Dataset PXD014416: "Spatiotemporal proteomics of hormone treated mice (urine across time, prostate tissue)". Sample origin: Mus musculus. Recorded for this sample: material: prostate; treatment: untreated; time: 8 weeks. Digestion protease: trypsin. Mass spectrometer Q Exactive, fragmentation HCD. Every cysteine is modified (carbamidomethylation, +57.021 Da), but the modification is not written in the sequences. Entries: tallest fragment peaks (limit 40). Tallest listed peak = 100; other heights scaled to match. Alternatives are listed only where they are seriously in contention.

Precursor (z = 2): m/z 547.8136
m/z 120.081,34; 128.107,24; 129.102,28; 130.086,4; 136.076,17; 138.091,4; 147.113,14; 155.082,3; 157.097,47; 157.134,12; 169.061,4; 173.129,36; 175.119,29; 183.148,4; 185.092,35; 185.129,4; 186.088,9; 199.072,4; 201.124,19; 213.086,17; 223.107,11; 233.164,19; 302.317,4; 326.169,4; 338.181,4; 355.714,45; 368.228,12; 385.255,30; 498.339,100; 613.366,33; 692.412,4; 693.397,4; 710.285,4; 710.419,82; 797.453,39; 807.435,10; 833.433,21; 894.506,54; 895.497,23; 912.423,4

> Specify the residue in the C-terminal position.
R, that is, arginine.

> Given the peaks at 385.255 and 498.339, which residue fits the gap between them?
Measured gap 113.084 versus residue mass 113.084: a match to leucine or isoleucine (L/I).

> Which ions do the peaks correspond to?
175.12 = y1 +R, 385.26 = y3 +PL, 498.34 = y4 +L, 613.37 = y5 +D, 710.42 = y6 +P, 355.71 = y6++, 797.45 = y7 +S, 894.51 = y8 +P, 201.12 = b2 +VT, 368.23 = y3-NH3, 692.41 = y6-H2O, 693.40 = y6-NH3, 173.13 = a2, 157.10 = internal PS-CO, 185.09 = internal PS, 213.09 = internal PD, 326.17 = internal PDL

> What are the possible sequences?
VTPSPDLPLR
How sure: 99%

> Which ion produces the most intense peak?
m/z 498.339, ion y4, the last 4 residues (LPLR), charge 1+.

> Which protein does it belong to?
Scavenger receptor cysteine-rich domain-containing protein DMBT1 (Cdcp3, A0A1L1SUH6), residues 2298 to 2307.

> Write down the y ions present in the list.
y1, y3, y4, y5, y6, y7 and y8.